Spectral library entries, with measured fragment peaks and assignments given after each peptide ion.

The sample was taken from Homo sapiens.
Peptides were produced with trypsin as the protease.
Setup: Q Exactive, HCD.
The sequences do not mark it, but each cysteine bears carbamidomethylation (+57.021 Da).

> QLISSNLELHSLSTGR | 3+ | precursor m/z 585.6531
757.40 : 100 y7
120.08 : 99
620.34 : 96 y6
214.16 : 74 a2
110.07 : 72 Imm-H
196.14 : 62
700.86 : 61 y13++
197.13 : 55
224.14 : 53 b2-H2O
870.48 : 44 y8
592.35 : 39
379.20 : 32 y7++
129.07 : 32
242.15 : 30 b2
999.53 : 30 y9
129.10 : 30
217.08 : 30
420.22 : 28 y4
867.46 : 27 b8-H2O
101.07 : 25 a1
445.28 : 24
175.12 : 23 y1
533.31 : 23 y5
657.35 : 23 y12++
289.11 : 21 int. SSN
332.19 : 20
201.12 : 20 int. IS
579.98 : 18
402.20 : 18 int. ISSN
189.09 : 18 int. ST
202.08 : 18 int. SN
756.37 : 17
187.14 : 17
171.08 : 16 int. ST-H2O
228.13 : 16 int. NL
147.11 : 16
218.15 : 16
219.15 : 16
173.13 : 15 int. IS-CO
703.38 : 15 b13-NH3++
Match confidence: secure

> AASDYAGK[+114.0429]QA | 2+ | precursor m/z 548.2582
143.08 : 100 b2
115.09 : 87 a2
136.08 : 47 Imm-Y
371.20 : 45 int. K[+114.0429]Q
200.10 : 34 y2-H2O
201.09 : 32 y2-NH3
428.23 : 21 int. GK[+114.0429]Q
300.17 : 21 int. GK[+114.0429]
218.11 : 21 y2
499.26 : 18 y4-H2O
366.13 : 17 int. SDY
147.11 : 16
305.18 : 15
517.27 : 15 y4
129.10 : 15
203.07 : 14 int. SD
588.31 : 14 y5
230.11 : 13 b3
218.15 : 13
327.13 : 13 b4-H2O
482.24 : 12
313.15 : 12
235.11 : 12 int. YA
101.07 : 12 Imm-Q
271.14 : 12
159.08 : 11 int. AS
736.33 : 11
384.19 : 11
406.23 : 11
345.14 : 10 b4
534.27 : 10 int. YAGK[+114.0429]
530.30 : 9
143.12 : 9
437.17 : 9 int. ASDY
751.37 : 9 y6
185.09 : 9
218.66 : 8
175.07 : 8 int. SD-CO
500.25 : 8 y4-NH3
283.14 : 8
Match confidence: secure

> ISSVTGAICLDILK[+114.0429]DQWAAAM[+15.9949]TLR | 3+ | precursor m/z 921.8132
270.15 : 100 b3-H2O
201.12 : 59 b2
749.40 : 52 y7
173.13 : 43 a2
678.36 : 40 y6
389.15 : 39 int. CLD
252.13 : 38
120.08 : 36
685.40 : 36 y7-CH4SO
175.12 : 34 y1
159.11 : 33 int. SV-CO
607.33 : 31 y5
183.11 : 29 b2-H2O
1178.57 : 29 y10
935.48 : 28 y8
230.11 : 28 int. TGA
614.36 : 25 y6-CH4SO
398.20 : 25
288.16 : 25 b3
357.18 : 23
187.14 : 23 int. TL-CO
502.23 : 22 int. ICLD
369.21 : 22 b4-H2O
1114.57 : 21 b20++
341.22 : 19
871.49 : 19 y8-CH4SO
136.08 : 19
274.12 : 19 int. IC
110.07 : 18
543.33 : 18 y5-CH4SO
159.09 : 16 Imm-W
1420.70 : 16 y11
389.25 : 16 y3
1063.54 : 16 y9
536.29 : 16 y4
256.13 : 16
187.11 : 15 int. SV
359.23 : 15
288.20 : 14 y2
215.14 : 13 int. TL
Match confidence: secure